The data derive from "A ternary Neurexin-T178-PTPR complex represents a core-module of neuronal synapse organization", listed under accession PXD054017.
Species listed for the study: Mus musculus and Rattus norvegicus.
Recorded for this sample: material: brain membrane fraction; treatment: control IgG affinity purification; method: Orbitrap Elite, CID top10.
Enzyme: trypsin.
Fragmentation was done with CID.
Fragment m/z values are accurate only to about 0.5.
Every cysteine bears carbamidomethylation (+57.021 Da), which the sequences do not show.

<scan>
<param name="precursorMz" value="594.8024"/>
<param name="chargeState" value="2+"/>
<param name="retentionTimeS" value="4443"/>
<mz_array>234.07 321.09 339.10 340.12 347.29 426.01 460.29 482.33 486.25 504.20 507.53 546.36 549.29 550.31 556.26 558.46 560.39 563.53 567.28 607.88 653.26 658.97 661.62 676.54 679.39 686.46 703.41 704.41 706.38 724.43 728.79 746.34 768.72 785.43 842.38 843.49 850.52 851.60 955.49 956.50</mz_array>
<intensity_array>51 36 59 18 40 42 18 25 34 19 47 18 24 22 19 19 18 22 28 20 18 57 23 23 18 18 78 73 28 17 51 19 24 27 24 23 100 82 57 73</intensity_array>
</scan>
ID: [+27.9949]-FYFENLLSK, probability 90%
PTMs: formylation on the N-terminus
Chemical formula: C58H81N11O16
Theoretical neutral mass: 1187.5863 Da
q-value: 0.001
Residues the ladder does not order: E4-N5, S8-K9
Ion assignments:
* 234.07 = y2
* 347.29 = y3
* 460.29 = y4
* 703.41 = y6
* 850.52 = y7
* 426.01 = y7^2
* 507.53 = y8^2
* 339.10 = b2
* 486.25 = b3
* 842.38 = b6
* 955.49 = b7
* 686.46 = y6-NH3
* 321.09 = b2-H2O